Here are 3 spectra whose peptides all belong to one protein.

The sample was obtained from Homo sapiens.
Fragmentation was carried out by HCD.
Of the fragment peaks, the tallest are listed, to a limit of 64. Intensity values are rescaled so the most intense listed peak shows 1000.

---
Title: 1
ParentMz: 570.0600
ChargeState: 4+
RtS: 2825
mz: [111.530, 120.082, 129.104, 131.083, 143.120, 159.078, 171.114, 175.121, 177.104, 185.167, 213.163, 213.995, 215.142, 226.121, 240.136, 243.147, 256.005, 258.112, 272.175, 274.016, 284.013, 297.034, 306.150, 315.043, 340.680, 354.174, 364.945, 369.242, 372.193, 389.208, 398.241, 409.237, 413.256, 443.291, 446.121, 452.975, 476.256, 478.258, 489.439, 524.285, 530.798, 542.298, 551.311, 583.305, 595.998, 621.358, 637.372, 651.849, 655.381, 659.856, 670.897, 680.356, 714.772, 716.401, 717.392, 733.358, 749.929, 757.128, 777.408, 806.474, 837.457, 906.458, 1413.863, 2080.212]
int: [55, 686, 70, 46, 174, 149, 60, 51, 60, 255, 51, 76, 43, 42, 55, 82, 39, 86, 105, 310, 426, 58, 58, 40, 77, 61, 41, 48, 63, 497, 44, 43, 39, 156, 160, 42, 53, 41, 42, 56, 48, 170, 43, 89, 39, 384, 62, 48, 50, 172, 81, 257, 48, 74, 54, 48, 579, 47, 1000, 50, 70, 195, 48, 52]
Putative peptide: TGFGIQEILGLNKEPPSSHPR (very high, 99%)
Peak annotations: y(1) (175.121), y(2) (272.175), y(3) (409.237), y(5) (583.305), y(6) (680.356), y(6)^2+ (340.680), y(7) (777.408), y(7)^2+ (389.208), y(8) (906.458), y(12)^2+ (659.856), y(13)^2+ (716.401), y(15)^2+ (837.457), b(2) (159.078), b(3) (306.150), b(5) (476.256), b(7) (733.358), y(4)-H2O (478.258), a(2) (131.083), GI-CO internal (143.120), GI internal (171.114), NK internal (243.147), QE internal (258.112), NKE internal (372.193), GLNK internal (413.256), imm(F) (120.082)

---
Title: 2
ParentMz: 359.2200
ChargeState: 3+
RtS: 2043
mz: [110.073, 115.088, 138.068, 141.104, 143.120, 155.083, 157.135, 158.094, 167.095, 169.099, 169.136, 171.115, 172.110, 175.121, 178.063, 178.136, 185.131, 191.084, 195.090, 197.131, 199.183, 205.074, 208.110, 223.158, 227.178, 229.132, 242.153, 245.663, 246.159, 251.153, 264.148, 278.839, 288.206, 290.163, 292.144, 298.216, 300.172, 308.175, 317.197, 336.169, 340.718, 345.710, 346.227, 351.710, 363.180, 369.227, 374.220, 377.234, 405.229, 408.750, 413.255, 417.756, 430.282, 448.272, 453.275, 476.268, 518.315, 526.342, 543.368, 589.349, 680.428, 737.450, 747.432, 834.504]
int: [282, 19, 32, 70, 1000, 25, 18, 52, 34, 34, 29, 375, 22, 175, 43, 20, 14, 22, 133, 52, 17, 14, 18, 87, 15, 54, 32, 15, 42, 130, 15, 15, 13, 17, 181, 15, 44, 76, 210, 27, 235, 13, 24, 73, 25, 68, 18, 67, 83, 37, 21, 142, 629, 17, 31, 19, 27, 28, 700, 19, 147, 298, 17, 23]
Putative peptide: GLAPGHLLAAR (very high, 99%)
Peak annotations: y(1) (175.121), y(2) (246.159), y(3) (317.197), y(4) (430.282), y(5) (543.368), y(6) (680.428), y(6)^2+ (340.718), y(7) (737.450), y(7)^2+ (369.227), y(8) (834.504), y(8)^2+ (417.756), y(8)^3+ (278.839), y(9)^2+ (453.275), b(2) (171.115), b(3) (242.153), y(1)-NH3 (158.094), y(2)-NH3 (229.132), y(3)-NH3 (300.172), y(4)-NH3 (413.255), y(5)-NH3 (526.342), a(2) (143.120), AP-CO internal (141.104), PG internal (155.083), LA-CO internal (157.135), GH-CO internal (167.095), AP internal (169.099), LA internal (185.131), GH internal (195.090), LL-CO internal (199.183), HL-CO internal (223.158), LL internal (227.178), HL internal (251.153), PGH internal (292.144), LLA internal (298.216), GHL internal (308.175), APGH internal (363.180), PGHL internal (405.229), PGHLL internal (518.315), PGHLLA internal (589.349), imm(H) (110.073)

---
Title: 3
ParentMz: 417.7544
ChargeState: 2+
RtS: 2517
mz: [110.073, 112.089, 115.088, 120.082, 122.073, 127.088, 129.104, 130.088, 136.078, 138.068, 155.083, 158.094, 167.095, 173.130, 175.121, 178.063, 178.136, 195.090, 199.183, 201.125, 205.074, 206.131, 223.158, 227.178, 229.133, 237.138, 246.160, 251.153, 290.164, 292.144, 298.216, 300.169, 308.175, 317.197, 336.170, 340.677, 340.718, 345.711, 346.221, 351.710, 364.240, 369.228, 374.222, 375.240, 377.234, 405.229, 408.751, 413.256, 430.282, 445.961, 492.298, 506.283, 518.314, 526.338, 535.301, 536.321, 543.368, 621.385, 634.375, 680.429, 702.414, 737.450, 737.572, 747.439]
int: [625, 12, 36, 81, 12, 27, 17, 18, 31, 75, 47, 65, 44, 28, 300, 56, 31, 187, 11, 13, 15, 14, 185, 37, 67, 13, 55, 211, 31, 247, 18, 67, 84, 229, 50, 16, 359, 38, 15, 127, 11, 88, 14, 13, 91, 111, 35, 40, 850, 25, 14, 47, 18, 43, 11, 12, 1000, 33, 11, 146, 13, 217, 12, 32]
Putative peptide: PGHLLAAR (very high, 99%)
Peak annotations: y(1) (175.121), y(2) (246.160), y(3) (317.197), y(4) (430.282), y(5) (543.368), y(6) (680.429), y(6)^2+ (340.718), y(7) (737.450), y(7)^2+ (369.228), b(2) (155.083), b(3) (292.144), b(4) (405.229), b(5) (518.314), y(1)-NH3 (158.094), y(2)-NH3 (229.133), y(3)-NH3 (300.169), y(4)-NH3 (413.256), y(5)-NH3 (526.338), a(2) (127.088), a(4) (377.234), parent-H2O^2+ (408.751), GH-CO internal (167.095), GH internal (195.090), LL-CO internal (199.183), HL-CO internal (223.158), LL internal (227.178), HL internal (251.153), LLA internal (298.216), GHL internal (308.175), HLL internal (364.240), imm(H) (110.073), imm(R-NH3) (112.089)

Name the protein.
Visual system homeobox 2 (VSX2, P58304).

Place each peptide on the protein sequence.
TGFGIQEILGLNKEPPSSHPR (30-50), GLAPGHLLAAR (55-65), PGHLLAAR (58-65).

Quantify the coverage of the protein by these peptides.
32 of its 361 residues (9%).